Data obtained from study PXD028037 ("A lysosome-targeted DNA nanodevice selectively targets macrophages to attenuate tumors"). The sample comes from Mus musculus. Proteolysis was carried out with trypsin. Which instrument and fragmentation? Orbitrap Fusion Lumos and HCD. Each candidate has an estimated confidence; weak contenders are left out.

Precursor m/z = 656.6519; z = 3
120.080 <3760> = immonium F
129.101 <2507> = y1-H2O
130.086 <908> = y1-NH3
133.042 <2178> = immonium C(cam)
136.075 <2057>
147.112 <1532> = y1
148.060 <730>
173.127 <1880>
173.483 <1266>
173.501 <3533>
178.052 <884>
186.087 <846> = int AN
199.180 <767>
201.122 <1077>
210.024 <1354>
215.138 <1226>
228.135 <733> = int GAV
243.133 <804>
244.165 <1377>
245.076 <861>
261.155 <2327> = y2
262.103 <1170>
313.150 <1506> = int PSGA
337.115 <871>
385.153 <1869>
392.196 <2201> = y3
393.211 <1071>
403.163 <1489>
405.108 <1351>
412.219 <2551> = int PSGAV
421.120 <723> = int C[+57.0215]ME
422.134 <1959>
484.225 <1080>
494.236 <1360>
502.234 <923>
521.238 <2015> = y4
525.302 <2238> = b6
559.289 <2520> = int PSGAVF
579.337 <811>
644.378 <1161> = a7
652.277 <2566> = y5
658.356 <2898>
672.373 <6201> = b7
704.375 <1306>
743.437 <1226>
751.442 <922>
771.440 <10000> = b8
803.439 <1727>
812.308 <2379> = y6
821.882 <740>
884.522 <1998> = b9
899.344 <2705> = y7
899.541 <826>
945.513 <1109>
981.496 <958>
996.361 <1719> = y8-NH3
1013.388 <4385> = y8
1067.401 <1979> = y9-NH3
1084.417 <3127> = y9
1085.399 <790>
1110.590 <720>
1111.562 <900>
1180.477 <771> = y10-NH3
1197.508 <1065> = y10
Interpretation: LPSGAVFVIANSC[+57.0215]MEMNK [99%]
Modified residues: carbamidomethylation on C13
Matched intensity: 60%
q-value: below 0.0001
Measured neutral mass: 1966.934 Da